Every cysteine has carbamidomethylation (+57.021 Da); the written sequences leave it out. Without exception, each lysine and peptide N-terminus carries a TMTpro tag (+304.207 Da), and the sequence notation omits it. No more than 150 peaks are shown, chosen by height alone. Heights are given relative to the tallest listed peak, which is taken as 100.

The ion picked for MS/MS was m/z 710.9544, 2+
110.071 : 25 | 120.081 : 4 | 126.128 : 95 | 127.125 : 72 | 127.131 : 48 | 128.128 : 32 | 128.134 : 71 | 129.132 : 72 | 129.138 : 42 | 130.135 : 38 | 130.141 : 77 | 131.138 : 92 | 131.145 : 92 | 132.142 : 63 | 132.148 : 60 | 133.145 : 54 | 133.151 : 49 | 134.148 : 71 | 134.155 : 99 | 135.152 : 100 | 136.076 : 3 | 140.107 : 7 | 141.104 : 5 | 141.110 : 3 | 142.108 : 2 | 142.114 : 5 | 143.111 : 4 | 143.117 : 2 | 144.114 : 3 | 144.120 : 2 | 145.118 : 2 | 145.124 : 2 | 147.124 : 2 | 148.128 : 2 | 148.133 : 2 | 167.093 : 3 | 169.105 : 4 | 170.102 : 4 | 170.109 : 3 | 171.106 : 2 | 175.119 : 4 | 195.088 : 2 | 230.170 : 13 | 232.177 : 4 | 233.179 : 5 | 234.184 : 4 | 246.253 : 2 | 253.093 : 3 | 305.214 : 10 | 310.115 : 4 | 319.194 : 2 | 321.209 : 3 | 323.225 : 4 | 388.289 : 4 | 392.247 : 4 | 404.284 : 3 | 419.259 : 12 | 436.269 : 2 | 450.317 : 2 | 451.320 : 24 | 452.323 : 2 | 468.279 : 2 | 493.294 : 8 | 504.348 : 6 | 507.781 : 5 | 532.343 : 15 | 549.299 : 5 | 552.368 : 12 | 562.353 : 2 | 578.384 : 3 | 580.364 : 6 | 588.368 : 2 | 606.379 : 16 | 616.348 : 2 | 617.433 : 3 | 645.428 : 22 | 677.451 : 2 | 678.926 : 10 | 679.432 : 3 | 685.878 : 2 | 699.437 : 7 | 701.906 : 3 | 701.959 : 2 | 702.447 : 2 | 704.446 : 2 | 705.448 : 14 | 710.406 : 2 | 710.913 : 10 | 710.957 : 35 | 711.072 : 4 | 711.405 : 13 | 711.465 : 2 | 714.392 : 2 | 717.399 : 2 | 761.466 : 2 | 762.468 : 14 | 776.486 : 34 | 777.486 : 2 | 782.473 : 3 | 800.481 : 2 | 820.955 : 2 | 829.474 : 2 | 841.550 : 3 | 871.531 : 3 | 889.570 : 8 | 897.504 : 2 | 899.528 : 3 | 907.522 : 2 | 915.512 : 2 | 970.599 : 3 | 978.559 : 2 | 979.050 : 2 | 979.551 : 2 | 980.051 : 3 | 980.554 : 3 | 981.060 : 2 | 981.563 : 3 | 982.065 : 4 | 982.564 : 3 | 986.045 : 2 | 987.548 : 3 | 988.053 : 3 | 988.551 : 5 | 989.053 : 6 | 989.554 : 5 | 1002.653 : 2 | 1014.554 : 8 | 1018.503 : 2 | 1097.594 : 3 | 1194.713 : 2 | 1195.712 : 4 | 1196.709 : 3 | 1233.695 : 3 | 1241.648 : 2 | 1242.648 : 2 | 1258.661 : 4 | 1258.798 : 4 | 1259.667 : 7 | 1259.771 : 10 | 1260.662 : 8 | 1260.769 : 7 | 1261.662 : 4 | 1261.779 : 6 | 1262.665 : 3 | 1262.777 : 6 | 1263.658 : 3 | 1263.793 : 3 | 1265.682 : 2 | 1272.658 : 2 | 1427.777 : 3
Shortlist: {"NILPVEK": 0.80, "something unlisted": 0.20}
Observed mass: 1419.894 Da
Annotation: [(126.128, "reporter ion"), (127.125, "reporter ion"), (127.131, "reporter ion"), (128.128, "reporter ion"), (128.134, "reporter ion"), (129.132, "reporter ion"), (129.138, "reporter ion"), (130.135, "reporter ion"), (130.141, "reporter ion"), (131.138, "reporter ion"), (131.145, "reporter ion"), (132.142, "reporter ion"), (132.148, "reporter ion"), (133.145, "reporter ion"), (133.151, "reporter ion"), (134.148, "reporter ion"), (134.155, "reporter ion"), (135.152, "reporter ion"), (305.214, "tag ion"), (419.259, "b(1)"), (451.320, "y(1)"), (452.323, "y(1) isotope"), (504.348, "a(2)"), (532.343, "b(2)"), (562.353, "y(2)-H2O"), (580.364, "y(2)"), (617.433, "a(3)"), (645.428, "b(3)"), (702.447, "parent-NH3(2+)"), (710.957, "parent(2+)"), (711.465, "parent(2+) isotope"), (776.486, "y(4)"), (777.486, "y(4) isotope"), (841.550, "b(5)"), (889.570, "y(5)"), (970.599, "b(6)"), (1002.653, "y(6)")]

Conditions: The biological source of the sample is Mus musculus. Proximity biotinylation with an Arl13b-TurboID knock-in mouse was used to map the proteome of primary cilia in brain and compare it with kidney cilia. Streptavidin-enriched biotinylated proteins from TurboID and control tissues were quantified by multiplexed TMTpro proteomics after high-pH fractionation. Experimental condition: extract: streptavidin-enriched biotinylated proteins; fraction: fraction 6. Protein cleavage by trypsin. Ions fragmented via HCD.